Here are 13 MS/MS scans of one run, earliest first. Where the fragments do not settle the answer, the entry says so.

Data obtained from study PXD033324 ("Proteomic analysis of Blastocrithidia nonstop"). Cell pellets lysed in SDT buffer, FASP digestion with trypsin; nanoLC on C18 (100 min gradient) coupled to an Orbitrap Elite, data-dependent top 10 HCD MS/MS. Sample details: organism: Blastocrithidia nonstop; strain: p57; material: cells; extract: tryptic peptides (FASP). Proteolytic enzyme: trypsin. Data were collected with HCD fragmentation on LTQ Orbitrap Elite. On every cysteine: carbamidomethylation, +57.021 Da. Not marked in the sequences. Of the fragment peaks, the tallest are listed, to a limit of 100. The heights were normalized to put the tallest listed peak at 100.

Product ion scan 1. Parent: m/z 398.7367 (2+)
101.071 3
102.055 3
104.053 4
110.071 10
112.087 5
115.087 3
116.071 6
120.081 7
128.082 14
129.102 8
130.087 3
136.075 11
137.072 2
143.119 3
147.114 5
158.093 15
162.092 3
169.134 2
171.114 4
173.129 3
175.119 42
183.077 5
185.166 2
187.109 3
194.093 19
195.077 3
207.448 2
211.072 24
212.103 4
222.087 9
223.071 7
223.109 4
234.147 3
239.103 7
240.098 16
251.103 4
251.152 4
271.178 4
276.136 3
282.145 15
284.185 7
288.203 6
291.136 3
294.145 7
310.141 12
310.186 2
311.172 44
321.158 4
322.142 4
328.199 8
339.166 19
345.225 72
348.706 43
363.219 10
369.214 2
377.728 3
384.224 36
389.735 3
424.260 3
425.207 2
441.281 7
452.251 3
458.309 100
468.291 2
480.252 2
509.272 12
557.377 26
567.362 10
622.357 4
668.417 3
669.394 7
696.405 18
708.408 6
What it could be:
1) (-17.03)-QQVLGIR | 0.99
Modifications: cyclisation to pyroglutamate on the N-terminus; Monoisotopic mass: 795.4603 Da; Matched intensity: 54%; Backbone bonds with an ion: 5 of 6; Residues whose order the peaks leave open: Q1-Q2
Ion assignments: {"101.071": "Q immonium", "112.087": "R-NH3 immonium", "143.119": "internal LG-CO", "158.093": "y1-NH3", "171.114": "internal LG", "175.119": "y1", "212.103": "a2", "222.087": "b2-H2O", "223.071": "b2-NH3", "240.098": "b2", "271.178": "y2-NH3", "288.203": "y2", "311.172": "a3", "321.158": "b3-H2O", "322.142": "b3-NH3", "328.199": "y3-NH3", "339.166": "b3", "345.225": "y3", "389.735": "precursor-H2O++", "441.281": "y4-NH3", "452.251": "b4", "458.309": "y4", "509.272": "b5", "557.377": "y5", "622.357": "b6"}

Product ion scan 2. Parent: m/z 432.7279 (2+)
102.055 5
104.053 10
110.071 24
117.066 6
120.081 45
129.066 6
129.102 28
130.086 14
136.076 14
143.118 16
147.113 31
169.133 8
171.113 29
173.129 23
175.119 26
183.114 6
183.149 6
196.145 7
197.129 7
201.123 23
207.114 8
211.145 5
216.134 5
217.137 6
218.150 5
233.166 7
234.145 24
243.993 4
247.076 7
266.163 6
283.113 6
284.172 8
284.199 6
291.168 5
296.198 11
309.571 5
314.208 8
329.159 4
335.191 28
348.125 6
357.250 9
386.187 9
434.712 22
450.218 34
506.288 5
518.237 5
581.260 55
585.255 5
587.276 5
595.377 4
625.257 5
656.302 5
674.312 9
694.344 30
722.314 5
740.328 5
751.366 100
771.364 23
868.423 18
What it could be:
1) LGLMDTSK | 0.99
Modifications: none; Monoisotopic mass: 863.4423 Da; Matched intensity: 50%; Backbone bonds with an ion: 7 of 7; Residues whose order the peaks leave open: none
Ion assignments: {"104.053": "M immonium", "129.102": "y1-H2O", "130.086": "y1-NH3", "143.118": "a2", "147.113": "y1", "171.113": "b2", "216.134": "y2-H2O", "234.145": "y2", "247.076": "internal MD", "284.199": "b3", "335.191": "y3", "348.125": "internal MDT", "450.218": "y4", "581.260": "y5", "694.344": "y6", "751.366": "y7"}

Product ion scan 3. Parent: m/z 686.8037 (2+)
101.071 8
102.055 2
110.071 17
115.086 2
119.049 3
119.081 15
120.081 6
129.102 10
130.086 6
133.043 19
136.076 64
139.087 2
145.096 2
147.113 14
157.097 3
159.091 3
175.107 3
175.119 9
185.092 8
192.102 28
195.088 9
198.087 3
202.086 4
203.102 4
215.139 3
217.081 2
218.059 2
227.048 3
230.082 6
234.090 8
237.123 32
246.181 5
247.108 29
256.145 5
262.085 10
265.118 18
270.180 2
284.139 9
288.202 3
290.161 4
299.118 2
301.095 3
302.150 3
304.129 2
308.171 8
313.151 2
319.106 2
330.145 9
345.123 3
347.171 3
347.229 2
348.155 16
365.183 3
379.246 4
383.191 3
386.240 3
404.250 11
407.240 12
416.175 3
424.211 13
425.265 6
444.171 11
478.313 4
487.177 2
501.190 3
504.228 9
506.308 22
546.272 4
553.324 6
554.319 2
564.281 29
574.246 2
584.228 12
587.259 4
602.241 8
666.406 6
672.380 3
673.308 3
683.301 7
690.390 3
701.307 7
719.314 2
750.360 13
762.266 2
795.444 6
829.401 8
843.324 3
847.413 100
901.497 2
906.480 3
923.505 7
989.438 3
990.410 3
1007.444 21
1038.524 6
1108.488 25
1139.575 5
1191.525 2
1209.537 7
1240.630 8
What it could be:
1) YTTCPWCGTVK | 0.99
Modifications: only the fixed ones; Monoisotopic mass: 1371.5951 Da; Matched intensity: 63%; Backbone bonds with an ion: 10 of 10; Residues whose order the peaks leave open: none
Ion assignments: {"129.102": "y1-H2O", "130.086": "y1-NH3", "133.043": "C(cam) immonium", "136.076": "Y immonium", "147.113": "y1", "159.091": "W immonium", "175.107": "internal TT-CO", "185.092": "internal TT-H2O", "203.102": "internal TT", "218.059": "internal CG", "234.090": "internal TC-CO", "237.123": "a2", "246.181": "y2", "247.108": "b2-H2O", "256.145": "internal PW-CO", "262.085": "internal TC", "265.118": "b2", "284.139": "internal PW", "301.095": "internal CGT-H2O", "319.106": "internal CGT", "347.229": "y3", "348.155": "b3-H2O", "386.240": "y4-H2O", "404.250": "y4", "424.211": "y7++", "444.171": "internal CPW", "501.190": "internal PWCG", "504.228": "y8++", "546.272": "y5-H2O", "564.281": "y5", "602.241": "internal PWCGT", "701.307": "internal PWCGTV", "750.360": "y6", "829.401": "y7-H2O", "847.413": "y7", "989.438": "y8-H2O", "990.410": "y8-NH3", "1007.444": "y8", "1108.488": "y9", "1191.525": "y10-H2O", "1209.537": "y10"}

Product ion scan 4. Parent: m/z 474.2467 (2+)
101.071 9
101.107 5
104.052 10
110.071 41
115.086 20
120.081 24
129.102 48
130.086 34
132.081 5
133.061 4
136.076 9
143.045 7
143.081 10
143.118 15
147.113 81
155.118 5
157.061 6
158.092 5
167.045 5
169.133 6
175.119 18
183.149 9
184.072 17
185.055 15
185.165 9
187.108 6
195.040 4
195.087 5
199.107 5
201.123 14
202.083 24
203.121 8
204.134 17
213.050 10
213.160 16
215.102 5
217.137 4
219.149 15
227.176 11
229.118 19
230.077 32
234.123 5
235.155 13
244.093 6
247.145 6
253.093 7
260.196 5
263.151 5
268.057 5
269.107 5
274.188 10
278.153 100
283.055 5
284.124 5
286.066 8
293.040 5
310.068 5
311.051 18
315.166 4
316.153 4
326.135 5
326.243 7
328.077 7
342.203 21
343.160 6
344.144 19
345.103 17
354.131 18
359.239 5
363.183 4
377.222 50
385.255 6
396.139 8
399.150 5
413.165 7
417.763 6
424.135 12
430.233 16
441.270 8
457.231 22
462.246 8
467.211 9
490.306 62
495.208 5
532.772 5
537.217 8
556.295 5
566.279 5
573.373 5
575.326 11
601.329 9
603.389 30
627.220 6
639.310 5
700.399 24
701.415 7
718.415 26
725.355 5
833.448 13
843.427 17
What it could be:
1) NDDIIVMK | 0.99
Modifications: none; Monoisotopic mass: 946.4794 Da; Matched intensity: 46%; Backbone bonds with an ion: 7 of 7; Residues whose order the peaks leave open: none
Ion assignments: {"101.107": "K immonium", "104.052": "M immonium", "129.102": "y1-H2O", "130.086": "y1-NH3", "147.113": "y1", "202.083": "a2", "213.050": "b2-NH3", "230.077": "b2", "278.153": "y2", "326.243": "internal IIV", "328.077": "b3-NH3", "342.203": "internal DII", "344.144": "internal DDI", "345.103": "b3", "377.222": "y3", "441.270": "internal DIIV", "457.231": "internal DDII", "490.306": "y4", "603.389": "y5", "718.415": "y6", "833.448": "y7"}

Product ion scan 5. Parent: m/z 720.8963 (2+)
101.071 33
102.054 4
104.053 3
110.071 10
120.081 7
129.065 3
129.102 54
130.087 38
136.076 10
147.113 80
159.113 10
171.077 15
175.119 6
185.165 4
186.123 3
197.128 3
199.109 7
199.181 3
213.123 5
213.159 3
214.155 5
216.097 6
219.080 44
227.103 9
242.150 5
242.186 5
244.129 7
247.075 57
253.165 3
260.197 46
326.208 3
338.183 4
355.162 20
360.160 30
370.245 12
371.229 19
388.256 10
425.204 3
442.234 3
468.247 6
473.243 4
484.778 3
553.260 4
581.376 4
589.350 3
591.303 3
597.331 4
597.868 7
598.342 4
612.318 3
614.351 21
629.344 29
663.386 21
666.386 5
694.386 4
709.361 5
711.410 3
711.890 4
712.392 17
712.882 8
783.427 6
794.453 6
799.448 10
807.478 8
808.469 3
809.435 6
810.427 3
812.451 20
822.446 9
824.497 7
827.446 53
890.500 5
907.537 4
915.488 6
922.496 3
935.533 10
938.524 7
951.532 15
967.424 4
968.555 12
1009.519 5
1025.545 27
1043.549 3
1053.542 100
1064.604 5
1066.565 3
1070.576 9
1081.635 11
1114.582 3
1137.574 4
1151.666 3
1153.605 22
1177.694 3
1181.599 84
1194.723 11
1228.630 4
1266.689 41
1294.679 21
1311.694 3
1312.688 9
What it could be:
1) DMLIRPTPEQLK | 0.99
Modifications: none; Monoisotopic mass: 1439.7806 Da; Matched intensity: 80%; Backbone bonds with an ion: 9 of 11; Residues whose order the peaks leave open: P6-T7, P8-E9
Ion assignments: {"101.071": "Q immonium", "102.054": "E immonium", "104.053": "M immonium", "129.102": "y1-H2O", "130.087": "y1-NH3", "147.113": "y1", "199.109": "internal PT", "214.155": "internal QL-CO", "219.080": "a2", "227.103": "internal PE", "242.150": "internal QL", "242.186": "y2-H2O", "247.075": "b2", "260.197": "y2", "355.162": "internal PEQ", "360.160": "b3", "370.245": "y3-H2O", "371.229": "y3-NH3", "388.256": "y3", "425.204": "internal PTPE", "468.247": "internal PEQL", "473.243": "b4", "484.778": "y8++", "553.260": "internal PTPEQ", "589.350": "y10-NH3++", "591.303": "b10++", "597.331": "y5-NH3", "597.868": "y10++", "612.318": "b5-NH3", "614.351": "y5", "629.344": "b5", "663.386": "y11++", "711.890": "precursor-H2O++", "712.392": "precursor-NH3++", "799.448": "a7", "809.435": "b7-H2O", "810.427": "b7-NH3", "812.451": "y7", "827.446": "b7", "951.532": "y8-NH3", "968.555": "y8", "1025.545": "a9", "1053.542": "b9", "1064.604": "y9-NH3", "1081.635": "y9", "1153.605": "a10", "1177.694": "y10-NH3", "1181.599": "b10", "1194.723": "y10", "1266.689": "a11", "1294.679": "b11"}

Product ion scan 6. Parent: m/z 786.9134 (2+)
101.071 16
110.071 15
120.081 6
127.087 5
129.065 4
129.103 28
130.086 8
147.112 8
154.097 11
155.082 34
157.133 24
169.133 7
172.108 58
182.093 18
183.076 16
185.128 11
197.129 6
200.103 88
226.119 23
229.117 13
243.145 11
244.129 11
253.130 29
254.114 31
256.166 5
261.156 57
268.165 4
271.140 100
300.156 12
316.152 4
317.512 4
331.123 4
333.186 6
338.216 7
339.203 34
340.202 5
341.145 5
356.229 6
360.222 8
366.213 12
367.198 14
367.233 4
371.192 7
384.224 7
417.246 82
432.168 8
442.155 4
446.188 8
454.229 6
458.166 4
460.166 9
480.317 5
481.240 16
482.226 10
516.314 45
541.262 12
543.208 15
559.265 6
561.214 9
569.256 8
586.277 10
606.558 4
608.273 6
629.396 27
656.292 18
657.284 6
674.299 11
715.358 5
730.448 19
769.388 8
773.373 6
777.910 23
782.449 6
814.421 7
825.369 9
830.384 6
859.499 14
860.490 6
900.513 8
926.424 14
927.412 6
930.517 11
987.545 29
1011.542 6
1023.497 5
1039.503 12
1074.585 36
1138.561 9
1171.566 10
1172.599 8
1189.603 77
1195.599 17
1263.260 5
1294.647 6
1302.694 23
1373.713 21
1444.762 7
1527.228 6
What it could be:
1) QAAIDSGAETIVGVNK | 0.99
Modifications: none; Monoisotopic mass: 1571.8155 Da; Matched intensity: 75%; Backbone bonds with an ion: 15 of 15; Residues whose order the peaks leave open: none
Ion assignments: {"101.071": "a1", "129.065": "internal GA", "129.103": "y1-H2O", "130.086": "y1-NH3", "147.112": "y1", "157.133": "internal AI-CO", "172.108": "a2", "182.093": "b2-H2O", "183.076": "b2-NH3", "185.128": "internal AI", "200.103": "b2", "229.117": "internal ID", "243.145": "a3", "244.129": "y2-NH3", "253.130": "b3-H2O", "254.114": "b3-NH3", "256.166": "internal AAI", "261.156": "y2", "271.140": "b3", "300.156": "internal AID", "316.152": "internal IDS", "331.123": "internal DSGA", "356.229": "a4", "360.222": "y3", "366.213": "b4-H2O", "367.198": "b4-NH3", "371.192": "internal AAID", "384.224": "b4", "417.246": "y4", "481.240": "b5-H2O", "482.226": "b5-NH3", "516.314": "y5", "569.256": "b6-NH3", "586.277": "b6", "629.396": "y6", "730.448": "y7", "777.910": "precursor-H2O++", "825.369": "b9-H2O", "859.499": "y8", "926.424": "b10-H2O", "927.412": "b10-NH3", "930.517": "y9", "987.545": "y10", "1039.503": "b11-H2O", "1074.585": "y11", "1138.561": "b12-H2O", "1172.599": "y12-NH3", "1189.603": "y12", "1195.599": "b13-H2O", "1294.647": "b14-H2O", "1302.694": "y13", "1373.713": "y14", "1444.762": "y15"}

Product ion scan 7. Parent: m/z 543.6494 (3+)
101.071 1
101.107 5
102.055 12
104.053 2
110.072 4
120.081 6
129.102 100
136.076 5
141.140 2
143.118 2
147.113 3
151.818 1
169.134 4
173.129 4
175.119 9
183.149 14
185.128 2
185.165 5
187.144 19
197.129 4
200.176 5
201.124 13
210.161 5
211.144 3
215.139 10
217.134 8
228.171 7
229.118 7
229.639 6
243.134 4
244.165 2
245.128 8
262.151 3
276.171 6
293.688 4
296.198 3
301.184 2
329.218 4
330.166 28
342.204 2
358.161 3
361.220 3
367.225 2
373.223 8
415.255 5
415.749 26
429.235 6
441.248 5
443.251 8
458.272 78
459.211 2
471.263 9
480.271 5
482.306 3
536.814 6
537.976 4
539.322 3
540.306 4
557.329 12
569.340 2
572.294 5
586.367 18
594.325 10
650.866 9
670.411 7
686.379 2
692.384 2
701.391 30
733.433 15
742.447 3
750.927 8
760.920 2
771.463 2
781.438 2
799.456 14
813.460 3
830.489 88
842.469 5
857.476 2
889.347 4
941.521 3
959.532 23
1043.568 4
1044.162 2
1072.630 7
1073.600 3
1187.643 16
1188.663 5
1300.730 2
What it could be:
1) KVTLDIEPFKPVSR | 0.99
Modifications: none; Monoisotopic mass: 1627.9297 Da; Matched intensity: 76%; Backbone bonds with an ion: 13 of 13; Residues whose order the peaks leave open: none
Ion assignments: {"101.107": "a1", "102.055": "E immonium", "120.081": "F immonium", "169.134": "internal PV-CO", "173.129": "internal VT-CO", "175.119": "y1", "187.144": "internal TL-CO", "197.129": "internal PV", "200.176": "a2", "201.124": "internal VT", "210.161": "b2-H2O", "211.144": "b2-NH3", "215.139": "internal TL", "217.134": "internal PF-CO", "228.171": "b2", "229.118": "internal LD", "229.639": "y4++", "243.134": "internal IE", "245.128": "internal PF", "262.151": "y2", "276.171": "internal FK", "293.688": "y5++", "329.218": "b3", "330.166": "internal TLD", "342.204": "internal LDI", "358.161": "internal DIE", "361.220": "y3", "367.225": "y6++", "373.223": "internal PFK", "415.749": "y7++", "429.235": "internal VTLD", "441.248": "y4-NH3", "443.251": "internal TLDI", "458.272": "y4", "471.263": "y8-H2O++", "480.271": "y8++", "536.814": "y9++", "537.976": "precursor-NH3+++", "539.322": "b5-H2O", "540.306": "b5-NH3", "557.329": "b5", "569.340": "y5-NH3", "586.367": "y5", "594.325": "y10++", "650.866": "y11++", "670.411": "b6", "692.384": "y12-H2O++", "701.391": "y12++", "733.433": "y6", "750.927": "y13++", "771.463": "a7", "781.438": "b7-H2O", "799.456": "b7", "813.460": "y7-NH3", "830.489": "y7", "941.521": "y8-H2O", "959.532": "y8", "1187.643": "y10", "1300.730": "y11"}

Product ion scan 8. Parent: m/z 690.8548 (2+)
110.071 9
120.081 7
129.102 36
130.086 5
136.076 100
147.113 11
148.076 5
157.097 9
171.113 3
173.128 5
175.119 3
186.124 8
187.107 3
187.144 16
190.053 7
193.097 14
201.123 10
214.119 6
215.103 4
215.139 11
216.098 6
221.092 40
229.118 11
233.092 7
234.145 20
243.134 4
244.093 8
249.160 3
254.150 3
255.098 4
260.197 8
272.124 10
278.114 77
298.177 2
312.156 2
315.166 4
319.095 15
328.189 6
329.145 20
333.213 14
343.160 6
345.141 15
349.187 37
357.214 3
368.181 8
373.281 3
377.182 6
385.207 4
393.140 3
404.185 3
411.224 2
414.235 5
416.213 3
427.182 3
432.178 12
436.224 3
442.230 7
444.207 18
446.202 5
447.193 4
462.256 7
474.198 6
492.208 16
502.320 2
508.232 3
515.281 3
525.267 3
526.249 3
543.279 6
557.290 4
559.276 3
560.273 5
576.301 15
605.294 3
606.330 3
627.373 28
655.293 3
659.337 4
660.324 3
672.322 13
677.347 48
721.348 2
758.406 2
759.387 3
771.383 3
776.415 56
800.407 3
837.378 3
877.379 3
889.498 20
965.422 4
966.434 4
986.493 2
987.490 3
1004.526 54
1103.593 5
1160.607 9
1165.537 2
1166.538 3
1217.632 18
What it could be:
1) YGGVDIVTNEVSK | 0.99
Modifications: none; Monoisotopic mass: 1379.6933 Da; Matched intensity: 73%; Backbone bonds with an ion: 12 of 12; Residues whose order the peaks leave open: none
Ion assignments: {"129.102": "y1-H2O", "130.086": "y1-NH3", "136.076": "Y immonium", "147.113": "y1", "157.097": "internal GV", "173.128": "internal VT-CO", "187.107": "internal VS", "193.097": "a2", "201.123": "internal VT", "214.119": "internal GGV", "215.103": "internal VD", "216.098": "internal TN", "221.092": "b2", "229.118": "internal DI", "234.145": "y2", "244.093": "internal NE", "272.124": "internal GVD", "278.114": "b3", "315.166": "internal VTN", "328.189": "internal VDI", "329.145": "internal GGVD", "333.213": "y3", "343.160": "internal NEV", "345.141": "internal TNE", "349.187": "a4", "377.182": "b4", "385.207": "internal GVDI", "444.207": "internal VTNE", "462.256": "y4", "474.198": "b5-H2O", "492.208": "b5", "559.276": "y5-NH3", "576.301": "y5", "605.294": "b6", "659.337": "y6-H2O", "660.324": "y6-NH3", "677.347": "y6", "758.406": "y7-H2O", "759.387": "y7-NH3", "776.415": "y7", "889.498": "y8", "987.490": "y9-NH3", "1004.526": "y9", "1103.593": "y10", "1160.607": "y11", "1217.632": "y12"}

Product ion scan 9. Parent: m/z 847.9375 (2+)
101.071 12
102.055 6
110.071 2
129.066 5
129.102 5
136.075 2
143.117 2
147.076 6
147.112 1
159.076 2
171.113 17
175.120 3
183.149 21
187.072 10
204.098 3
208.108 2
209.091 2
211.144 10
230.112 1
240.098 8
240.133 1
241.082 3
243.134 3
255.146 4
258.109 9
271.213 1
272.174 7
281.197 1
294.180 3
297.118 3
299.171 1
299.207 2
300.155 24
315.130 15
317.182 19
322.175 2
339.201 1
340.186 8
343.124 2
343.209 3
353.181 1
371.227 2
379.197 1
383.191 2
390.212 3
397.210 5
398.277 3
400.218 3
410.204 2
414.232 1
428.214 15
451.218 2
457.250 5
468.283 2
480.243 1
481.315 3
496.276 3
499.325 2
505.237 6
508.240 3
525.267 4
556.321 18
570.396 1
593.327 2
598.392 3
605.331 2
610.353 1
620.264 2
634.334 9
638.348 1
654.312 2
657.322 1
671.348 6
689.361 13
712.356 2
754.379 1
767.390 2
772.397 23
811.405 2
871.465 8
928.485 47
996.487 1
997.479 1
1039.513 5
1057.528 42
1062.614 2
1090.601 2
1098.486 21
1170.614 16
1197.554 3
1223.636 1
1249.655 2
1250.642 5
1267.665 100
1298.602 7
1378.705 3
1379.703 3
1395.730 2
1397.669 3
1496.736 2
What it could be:
1) LGEQPIEGVTDVNAPR | 0.99
Modifications: none; Monoisotopic mass: 1693.8635 Da; Matched intensity: 78%; Backbone bonds with an ion: 14 of 15; Residues whose order the peaks leave open: L1-G2
Ion assignments: {"101.071": "Q immonium", "102.055": "E immonium", "143.117": "a2", "159.076": "internal GE-CO", "171.113": "b2", "175.120": "y1", "183.149": "internal PI-CO", "187.072": "internal GE", "211.144": "internal PI", "230.112": "internal EQ-CO", "240.098": "internal EQ-H2O", "243.134": "internal IE", "255.146": "y2-NH3", "258.109": "internal EQ", "272.174": "y2", "297.118": "internal GEQ-H2O", "300.155": "b3", "315.130": "internal GEQ", "322.175": "internal PIE-H2O", "339.201": "internal QPI", "340.186": "internal PIE", "343.209": "y3", "397.210": "internal PIEG", "400.218": "a4", "410.204": "b4-H2O", "428.214": "b4", "457.250": "y4", "496.276": "internal PIEGV", "508.240": "b5-NH3", "525.267": "b5", "556.321": "y5", "610.353": "a6", "634.334": "y12++", "638.348": "b6", "671.348": "y6", "689.361": "y13-H2O++", "754.379": "y7-H2O", "767.390": "b7", "772.397": "y7", "871.465": "y8", "928.485": "y9", "1039.513": "y10-H2O", "1057.528": "y10", "1170.614": "y11", "1249.655": "y12-H2O", "1250.642": "y12-NH3", "1267.665": "y12", "1378.705": "y13-NH3", "1379.703": "y13-NH3 isotope", "1395.730": "y13"}

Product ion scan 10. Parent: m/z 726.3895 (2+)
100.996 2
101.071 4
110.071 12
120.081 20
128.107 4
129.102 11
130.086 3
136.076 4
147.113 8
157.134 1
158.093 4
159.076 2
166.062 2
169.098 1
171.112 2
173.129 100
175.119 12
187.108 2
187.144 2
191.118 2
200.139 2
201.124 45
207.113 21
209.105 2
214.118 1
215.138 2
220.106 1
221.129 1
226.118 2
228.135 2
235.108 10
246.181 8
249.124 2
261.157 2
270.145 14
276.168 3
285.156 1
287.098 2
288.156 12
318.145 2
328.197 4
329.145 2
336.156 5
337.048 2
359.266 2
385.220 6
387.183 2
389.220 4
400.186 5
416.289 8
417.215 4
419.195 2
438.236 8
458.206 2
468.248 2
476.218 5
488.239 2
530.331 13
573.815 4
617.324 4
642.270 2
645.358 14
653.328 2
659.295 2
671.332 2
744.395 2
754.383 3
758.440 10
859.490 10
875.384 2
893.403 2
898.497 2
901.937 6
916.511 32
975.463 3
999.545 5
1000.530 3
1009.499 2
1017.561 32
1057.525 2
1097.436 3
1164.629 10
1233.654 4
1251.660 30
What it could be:
1) TVSFTGTIDNGIVK | 0.99
Modifications: none; Monoisotopic mass: 1450.7668 Da; Matched intensity: 78%; Backbone bonds with an ion: 12 of 13; Residues whose order the peaks leave open: T1-V2
Ion assignments: {"120.081": "F immonium", "129.102": "y1-H2O", "130.086": "y1-NH3", "147.113": "y1", "159.076": "internal TG", "169.098": "internal VS-H2O", "171.112": "internal GI", "173.129": "a2", "187.108": "internal VS", "187.144": "internal TI-CO", "201.124": "b2", "207.113": "internal SF-CO", "215.138": "internal TI", "221.129": "internal FT-CO", "235.108": "internal SF", "246.181": "y2", "249.124": "internal FT", "270.145": "b3-H2O", "285.156": "internal NGI", "287.098": "internal DNG", "288.156": "b3", "318.145": "internal SFT-H2O", "336.156": "internal SFT", "359.266": "y3", "400.186": "internal IDNG", "416.289": "y4", "417.215": "b4-H2O", "530.331": "y5", "573.815": "y11-H2O++", "617.324": "y12-H2O++", "645.358": "y6", "758.440": "y7", "859.490": "y8", "898.497": "y9-H2O", "916.511": "y9", "999.545": "y10-H2O", "1000.530": "y10-NH3", "1017.561": "y10", "1164.629": "y11", "1233.654": "y12-H2O", "1251.660": "y12"}

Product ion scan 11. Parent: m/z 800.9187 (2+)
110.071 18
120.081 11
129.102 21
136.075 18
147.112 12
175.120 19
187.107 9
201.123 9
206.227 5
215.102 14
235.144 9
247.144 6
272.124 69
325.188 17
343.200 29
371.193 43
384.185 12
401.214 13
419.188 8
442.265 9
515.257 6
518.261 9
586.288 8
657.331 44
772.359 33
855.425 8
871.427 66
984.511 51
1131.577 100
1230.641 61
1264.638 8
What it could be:
1) VDGVVFIVDAANPER | 0.99
Modifications: none; Monoisotopic mass: 1599.8257 Da; Matched intensity: 80%; Backbone bonds with an ion: 12 of 14; Residues whose order the peaks leave open: V1-D2, P13-E14
Ion assignments: {"120.081": "F immonium", "175.120": "y1", "187.107": "a2", "215.102": "b2", "247.144": "internal VF", "272.124": "b3", "343.200": "a4", "371.193": "b4", "384.185": "y3-NH3", "401.214": "y3", "515.257": "y4", "586.288": "y5", "657.331": "y6", "772.359": "y7", "871.427": "y8", "984.511": "y9", "1131.577": "y10", "1230.641": "y11"}

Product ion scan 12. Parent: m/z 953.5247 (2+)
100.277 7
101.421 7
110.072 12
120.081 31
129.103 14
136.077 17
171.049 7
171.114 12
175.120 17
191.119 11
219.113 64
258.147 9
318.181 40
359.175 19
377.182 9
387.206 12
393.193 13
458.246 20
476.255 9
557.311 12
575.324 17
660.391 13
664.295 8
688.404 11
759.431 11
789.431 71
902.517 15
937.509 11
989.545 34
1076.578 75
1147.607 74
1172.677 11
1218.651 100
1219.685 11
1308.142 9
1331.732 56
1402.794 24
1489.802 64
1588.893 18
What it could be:
1) FAVVSALAASSLPALVM(+15.99)SR | 0.80
2) FAVVSALAASSLP(+15.99)ALVMSR | 0.15
Same sequence; the site is what is uncertain.
Ion assignments, taking the likeliest candidate: {"120.081": "F immonium", "171.114": "internal AV", "175.120": "y1", "191.119": "a2", "219.113": "b2", "258.147": "internal VSA", "318.181": "b3", "557.311": "b6-H2O", "575.324": "b6", "688.404": "b7", "759.431": "b8", "789.431": "y7", "902.517": "y8", "989.545": "y9", "1076.578": "y10", "1147.607": "y11", "1218.651": "y12", "1331.732": "y13", "1402.794": "y14", "1489.802": "y15", "1588.893": "y16"}

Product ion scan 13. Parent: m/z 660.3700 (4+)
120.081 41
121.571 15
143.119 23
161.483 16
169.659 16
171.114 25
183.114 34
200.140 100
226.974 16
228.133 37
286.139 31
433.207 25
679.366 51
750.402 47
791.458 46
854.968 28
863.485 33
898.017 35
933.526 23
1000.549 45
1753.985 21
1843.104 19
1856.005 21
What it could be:
1) NIFGLDIANVGALNLLHLAPGGHVGR | 0.90
Modifications: none; Monoisotopic mass: 2637.4503 Da; Matched intensity: 75%; Backbone bonds with an ion: 8 of 25; Residues whose order the peaks leave open: N1-I2, F3-I7, N9-V10, G11-L16, P20-R26
Ion assignments: {"120.081": "F immonium", "143.119": "internal GL-CO", "171.114": "internal GL", "200.140": "a2", "228.133": "b2", "286.139": "internal GLD", "433.207": "internal FGLD", "679.366": "y7", "750.402": "y8", "791.458": "y16++", "863.485": "y9", "898.017": "y18++", "933.526": "y19++", "1000.549": "y10"}